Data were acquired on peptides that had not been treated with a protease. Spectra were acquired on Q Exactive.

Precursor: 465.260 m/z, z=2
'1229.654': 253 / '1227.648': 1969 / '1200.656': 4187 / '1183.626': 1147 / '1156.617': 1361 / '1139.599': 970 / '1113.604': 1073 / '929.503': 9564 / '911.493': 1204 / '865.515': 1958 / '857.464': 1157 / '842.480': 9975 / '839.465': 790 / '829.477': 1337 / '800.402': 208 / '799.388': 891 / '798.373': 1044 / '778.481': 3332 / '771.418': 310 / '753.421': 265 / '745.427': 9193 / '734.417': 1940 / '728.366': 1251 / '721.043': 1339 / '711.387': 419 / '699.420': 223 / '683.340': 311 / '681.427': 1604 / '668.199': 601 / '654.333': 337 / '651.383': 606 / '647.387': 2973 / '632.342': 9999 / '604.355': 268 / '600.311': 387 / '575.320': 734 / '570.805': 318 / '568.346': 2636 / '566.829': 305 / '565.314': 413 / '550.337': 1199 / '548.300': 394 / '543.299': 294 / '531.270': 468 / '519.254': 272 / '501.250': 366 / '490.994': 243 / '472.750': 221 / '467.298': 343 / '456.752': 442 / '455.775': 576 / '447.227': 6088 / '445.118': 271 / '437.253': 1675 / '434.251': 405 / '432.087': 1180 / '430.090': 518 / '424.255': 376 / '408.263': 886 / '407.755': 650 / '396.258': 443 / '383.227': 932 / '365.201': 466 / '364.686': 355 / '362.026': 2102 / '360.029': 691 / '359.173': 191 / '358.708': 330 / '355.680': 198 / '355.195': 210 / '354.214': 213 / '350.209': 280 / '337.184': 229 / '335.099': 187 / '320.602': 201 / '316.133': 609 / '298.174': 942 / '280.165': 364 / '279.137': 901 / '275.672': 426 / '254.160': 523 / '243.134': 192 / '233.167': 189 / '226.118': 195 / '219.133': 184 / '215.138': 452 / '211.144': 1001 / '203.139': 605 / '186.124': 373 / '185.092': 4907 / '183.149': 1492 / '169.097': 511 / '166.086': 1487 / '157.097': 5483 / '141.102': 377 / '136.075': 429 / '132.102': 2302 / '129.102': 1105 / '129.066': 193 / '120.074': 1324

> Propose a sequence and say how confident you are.
SPLGKPAM[Oxidation]L
Chance of being right: 99%

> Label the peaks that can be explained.
632.342 [y6+], 842.480 [y8+], 745.427 [y7+], 447.227 [y4+], 157.097 [a2+], 185.092 [b2+], 778.481 [y8-CH4SO+], 568.346 [y6-CH4SO+], 132.102 [y1+], 734.417 [b8-CH4SO+], 681.427 [y7-CH4SO+], 183.149 [int PL-CO], 211.144 [int PL], 298.174 [b3+], 383.227 [y4-CH4SO+], 279.137 [y2+], 575.320 [y5+], 316.133 [int PAM[Oxidation]], 651.383 [b7+], 169.097 [int PA], 215.138 [y2-CH4SO+], 396.258 [int PLGK], 141.102 [int PA-CO], 186.124 [int GK], 280.165 [b3-H2O+], 337.184 [b4-H2O+], 354.214 [int GKPA], 355.195 [b4+]

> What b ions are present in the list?
b2, b3, b4 and b7.